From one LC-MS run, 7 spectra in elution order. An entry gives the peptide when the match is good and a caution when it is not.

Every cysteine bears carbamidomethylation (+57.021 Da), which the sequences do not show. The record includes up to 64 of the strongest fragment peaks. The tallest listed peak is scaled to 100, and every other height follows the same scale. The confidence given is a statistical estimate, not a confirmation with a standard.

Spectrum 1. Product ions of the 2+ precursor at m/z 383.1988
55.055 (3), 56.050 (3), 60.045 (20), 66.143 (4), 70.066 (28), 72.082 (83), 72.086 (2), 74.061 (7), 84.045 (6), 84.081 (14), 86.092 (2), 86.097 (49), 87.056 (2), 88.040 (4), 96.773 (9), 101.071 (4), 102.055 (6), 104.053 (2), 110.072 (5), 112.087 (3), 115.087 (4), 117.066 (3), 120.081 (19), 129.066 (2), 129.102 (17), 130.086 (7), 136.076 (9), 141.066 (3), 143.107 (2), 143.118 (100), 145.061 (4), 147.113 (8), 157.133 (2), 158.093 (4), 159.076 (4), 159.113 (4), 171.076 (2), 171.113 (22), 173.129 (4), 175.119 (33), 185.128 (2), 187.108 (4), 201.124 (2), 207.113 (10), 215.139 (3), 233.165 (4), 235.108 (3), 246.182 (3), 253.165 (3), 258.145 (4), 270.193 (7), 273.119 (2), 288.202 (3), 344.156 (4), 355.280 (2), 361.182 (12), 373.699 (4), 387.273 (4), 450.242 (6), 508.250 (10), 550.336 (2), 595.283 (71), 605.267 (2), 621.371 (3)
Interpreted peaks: y1 +R at 175.119, y3 +AD at 361.182, y4 +F at 508.250, y5 +S at 595.283, b2 +AV at 171.113, b3 +S at 258.145, y1-NH3 at 158.093, y2-NH3 at 273.119, y3-NH3 at 344.156, a2 at 143.118, internal VS-CO at 159.113, internal VS at 187.108, internal SF-CO at 207.113, internal SF at 235.108, imm(S) at 60.045, imm(V) at 72.082, imm(D) at 88.040, imm(R-NH3) at 112.087, imm(F) at 120.081
Proposed sequence: AVSFADR [35%]

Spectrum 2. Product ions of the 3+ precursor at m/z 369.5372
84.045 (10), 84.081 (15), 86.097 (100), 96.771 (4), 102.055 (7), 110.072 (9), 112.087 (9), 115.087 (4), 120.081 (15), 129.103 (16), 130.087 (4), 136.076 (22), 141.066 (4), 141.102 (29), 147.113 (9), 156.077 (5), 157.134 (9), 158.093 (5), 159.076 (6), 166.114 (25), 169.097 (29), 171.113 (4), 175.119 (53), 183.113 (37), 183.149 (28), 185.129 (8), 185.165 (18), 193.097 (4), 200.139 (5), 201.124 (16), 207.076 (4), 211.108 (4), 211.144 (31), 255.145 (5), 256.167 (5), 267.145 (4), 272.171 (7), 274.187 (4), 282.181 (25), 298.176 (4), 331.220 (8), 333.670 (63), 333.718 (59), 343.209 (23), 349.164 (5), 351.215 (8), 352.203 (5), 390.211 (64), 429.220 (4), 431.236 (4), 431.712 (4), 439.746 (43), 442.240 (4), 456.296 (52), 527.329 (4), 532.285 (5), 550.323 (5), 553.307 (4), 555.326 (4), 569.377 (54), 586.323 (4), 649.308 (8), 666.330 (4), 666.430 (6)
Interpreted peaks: y1 +R at 175.119, y2 +R at 331.220, y2^2 at 166.114, y5 +GYD at 666.330, y5^2 at 333.670, y6^2 +I at 390.211, y7^2 +V at 439.746, y1-NH3 at 158.093, y3-NH3 at 429.220, y5-NH3 at 649.308, y7-NH3^2 at 431.236, b2-H2O at 211.108, a1 at 102.055, a2 at 201.124, internal IG at 171.113, imm(E-H2O) at 84.045, imm(L/I) at 86.097, imm(R-NH3) at 112.087, imm(Y) at 136.076
Proposed sequence: EVVIGYDRR [85%]
Error: +1.6 ppm
Backbone bonds with an ion: 5 of 8
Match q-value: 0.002

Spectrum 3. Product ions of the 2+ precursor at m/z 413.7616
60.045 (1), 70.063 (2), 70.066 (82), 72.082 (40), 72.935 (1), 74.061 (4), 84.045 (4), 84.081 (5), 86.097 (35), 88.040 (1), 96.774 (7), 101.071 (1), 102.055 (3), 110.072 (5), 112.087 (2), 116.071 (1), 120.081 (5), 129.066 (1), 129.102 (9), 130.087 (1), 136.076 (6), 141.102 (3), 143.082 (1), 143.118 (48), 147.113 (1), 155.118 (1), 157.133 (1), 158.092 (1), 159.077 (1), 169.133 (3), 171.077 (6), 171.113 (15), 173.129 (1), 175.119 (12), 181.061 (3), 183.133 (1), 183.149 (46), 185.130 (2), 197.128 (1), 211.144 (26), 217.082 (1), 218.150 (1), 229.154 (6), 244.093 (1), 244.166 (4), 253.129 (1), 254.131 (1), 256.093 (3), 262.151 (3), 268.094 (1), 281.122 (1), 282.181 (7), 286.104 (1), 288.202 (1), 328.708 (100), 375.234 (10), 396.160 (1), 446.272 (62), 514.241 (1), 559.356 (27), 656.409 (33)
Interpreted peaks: y1 +R at 175.119, y2 +S at 262.151, y3 +I at 375.234, y4 +A at 446.272, y5 +L at 559.356, y6 +P at 656.409, y6^2 at 328.708, b2 +AV at 171.113, y1-NH3 at 158.092, a2 at 143.118, internal LA-CO at 157.133, internal VP-CO at 169.133, internal PL-CO at 183.149, internal LA at 185.130, internal VP at 197.128, internal PL at 211.144, internal PLA at 282.181, imm(S) at 60.045, imm(P) at 70.066, imm(V) at 72.082, imm(L/I) at 86.097, imm(R-NH3) at 112.087
Proposed sequence: AVPLAISR [95%]
Error: +1.7 ppm
Backbone bonds with an ion: 6 of 7
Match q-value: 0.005

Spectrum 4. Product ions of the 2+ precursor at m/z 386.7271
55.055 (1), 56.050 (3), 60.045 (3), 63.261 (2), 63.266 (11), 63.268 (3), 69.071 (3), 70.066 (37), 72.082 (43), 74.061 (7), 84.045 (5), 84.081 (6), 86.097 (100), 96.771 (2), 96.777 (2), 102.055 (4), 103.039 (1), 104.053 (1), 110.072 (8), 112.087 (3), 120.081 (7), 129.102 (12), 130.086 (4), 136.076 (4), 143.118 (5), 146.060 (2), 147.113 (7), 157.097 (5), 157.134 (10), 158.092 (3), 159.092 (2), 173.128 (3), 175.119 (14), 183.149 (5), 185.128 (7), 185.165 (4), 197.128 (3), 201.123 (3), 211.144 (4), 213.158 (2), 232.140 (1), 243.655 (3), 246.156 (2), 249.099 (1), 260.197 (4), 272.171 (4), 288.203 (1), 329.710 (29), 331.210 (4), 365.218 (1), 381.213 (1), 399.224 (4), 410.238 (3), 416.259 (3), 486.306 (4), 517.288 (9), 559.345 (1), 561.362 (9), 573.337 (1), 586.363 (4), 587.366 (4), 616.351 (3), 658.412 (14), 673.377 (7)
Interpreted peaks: y1 +R at 175.119, y2 +G at 232.140, y3 +V at 331.210, y4 +W at 517.288, y5 +V at 616.351, y6 +G at 673.377, b2 +VG at 157.097, y1-NH3 at 158.092, a2 at 129.102, imm(V) at 72.082, imm(R-NH3) at 112.087, imm(W) at 159.092
Proposed sequence: VGVWVGR [95%]
Error: +0.6 ppm
Backbone bonds with an ion: 6 of 6
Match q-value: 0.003

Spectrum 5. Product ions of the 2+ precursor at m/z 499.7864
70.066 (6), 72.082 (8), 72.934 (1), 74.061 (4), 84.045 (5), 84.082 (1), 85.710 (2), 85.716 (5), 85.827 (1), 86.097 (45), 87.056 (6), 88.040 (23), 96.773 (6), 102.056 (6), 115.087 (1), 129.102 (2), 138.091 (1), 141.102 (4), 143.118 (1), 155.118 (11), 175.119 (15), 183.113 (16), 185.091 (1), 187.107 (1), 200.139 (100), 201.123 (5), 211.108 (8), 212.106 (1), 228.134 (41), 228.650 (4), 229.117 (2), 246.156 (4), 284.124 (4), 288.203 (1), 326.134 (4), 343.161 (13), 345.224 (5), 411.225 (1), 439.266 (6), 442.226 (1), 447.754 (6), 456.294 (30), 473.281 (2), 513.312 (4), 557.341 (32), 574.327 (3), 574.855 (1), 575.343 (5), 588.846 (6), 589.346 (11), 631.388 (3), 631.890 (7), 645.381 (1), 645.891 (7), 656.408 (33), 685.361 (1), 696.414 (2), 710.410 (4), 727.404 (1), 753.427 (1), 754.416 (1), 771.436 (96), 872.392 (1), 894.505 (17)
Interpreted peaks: y1 +R at 175.119, y2 +I at 288.203, y4 +PA at 456.294, y4^2 at 228.650, y5 +T at 557.341, y6 +V at 656.408, y7 +D at 771.436, b2 +NL at 228.134, b3 +D at 343.161, b4 +V at 442.226, y4-NH3 at 439.266, y7-H2O at 753.427, y7-NH3 at 754.416, b2-NH3 at 211.108, b3-NH3 at 326.134, a1 at 87.056, a2 at 200.139, internal VT-H2O at 183.113, internal VT at 201.123, internal LD at 229.117, imm(P) at 70.066, imm(V) at 72.082, imm(T) at 74.061, imm(L/I) at 86.097, imm(D) at 88.040
Proposed sequence: NLDVTPAIR [90%]
Error: +2.6 ppm
Backbone bonds with an ion: 6 of 8
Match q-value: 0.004

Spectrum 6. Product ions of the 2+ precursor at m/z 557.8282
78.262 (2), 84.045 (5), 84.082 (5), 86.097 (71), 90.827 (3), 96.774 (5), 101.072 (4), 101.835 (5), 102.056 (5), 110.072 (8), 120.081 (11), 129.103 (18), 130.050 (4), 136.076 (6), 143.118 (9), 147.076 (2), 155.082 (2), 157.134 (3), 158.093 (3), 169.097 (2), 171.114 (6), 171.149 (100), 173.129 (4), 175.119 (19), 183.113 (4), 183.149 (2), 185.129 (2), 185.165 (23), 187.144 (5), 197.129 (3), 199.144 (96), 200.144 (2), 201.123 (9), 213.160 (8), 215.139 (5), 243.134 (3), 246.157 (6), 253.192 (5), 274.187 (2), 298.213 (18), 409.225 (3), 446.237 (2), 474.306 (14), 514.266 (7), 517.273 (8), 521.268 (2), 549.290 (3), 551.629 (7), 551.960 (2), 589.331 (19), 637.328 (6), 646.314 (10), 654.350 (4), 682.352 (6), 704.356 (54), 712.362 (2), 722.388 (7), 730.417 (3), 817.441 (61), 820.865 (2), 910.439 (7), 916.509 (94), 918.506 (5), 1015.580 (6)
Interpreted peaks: y1 +R at 175.119, y2 +V at 274.187, y4 +SI at 474.306, y5 +D at 589.331, y6 +D at 704.356, y7 +I at 817.441, y7^2 at 409.225, y8 +V at 916.509, y9 +V at 1015.580, b2 +VV at 199.144, b3 +V at 298.213, y1-NH3 at 158.093, a2 at 171.149, internal SI-CO at 173.129, internal SI-H2O at 183.113, internal VI-CO at 185.165, internal SI at 201.123, internal VI at 213.160, imm(L/I) at 86.097
Proposed sequence: VVVIDDSIVR [98%]
Error: +2.2 ppm
Backbone bonds with an ion: 8 of 9
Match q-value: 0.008

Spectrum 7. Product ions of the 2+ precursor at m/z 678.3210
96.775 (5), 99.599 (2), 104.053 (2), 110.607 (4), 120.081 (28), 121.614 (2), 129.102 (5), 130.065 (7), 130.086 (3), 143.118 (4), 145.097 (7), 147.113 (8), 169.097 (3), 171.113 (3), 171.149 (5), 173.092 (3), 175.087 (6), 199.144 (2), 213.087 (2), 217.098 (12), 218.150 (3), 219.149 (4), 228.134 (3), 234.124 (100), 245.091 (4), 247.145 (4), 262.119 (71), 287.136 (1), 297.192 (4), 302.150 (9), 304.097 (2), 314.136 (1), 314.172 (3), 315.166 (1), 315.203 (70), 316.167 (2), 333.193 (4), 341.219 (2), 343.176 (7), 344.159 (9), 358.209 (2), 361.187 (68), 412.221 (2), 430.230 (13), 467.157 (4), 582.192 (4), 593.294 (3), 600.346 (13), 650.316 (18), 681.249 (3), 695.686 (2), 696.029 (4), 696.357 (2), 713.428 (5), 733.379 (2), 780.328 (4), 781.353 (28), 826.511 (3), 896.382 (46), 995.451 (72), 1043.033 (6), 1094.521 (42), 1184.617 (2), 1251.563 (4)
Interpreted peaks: y1 +K at 147.113, y5 at 593.294, y6 +G at 650.316, y7 +M at 781.353, y8 +D at 896.382, y9 +V at 995.451, y10 +V at 1094.521, b2 +NF at 262.119, b3 +V at 361.187, y1-H2O at 129.102, y1-NH3 at 130.086, y3-NH3 at 314.172, b2-NH3 at 245.091, b3-H2O at 343.176, b3-NH3 at 344.159, a2 at 234.124, a3 at 333.193, internal VV-CO at 171.149, internal VV at 199.144, internal DP at 213.087, internal FV-CO at 219.149, internal FV at 247.145, internal DMG at 304.097, imm(M) at 104.053, imm(F) at 120.081
Proposed sequence: NFVVDMGFDPSK [99%]
Error: +3.5 ppm
Backbone bonds with an ion: 7 of 11
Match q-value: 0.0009

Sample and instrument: Digestion protease: trypsin. Measured on Q Exactive (HCD).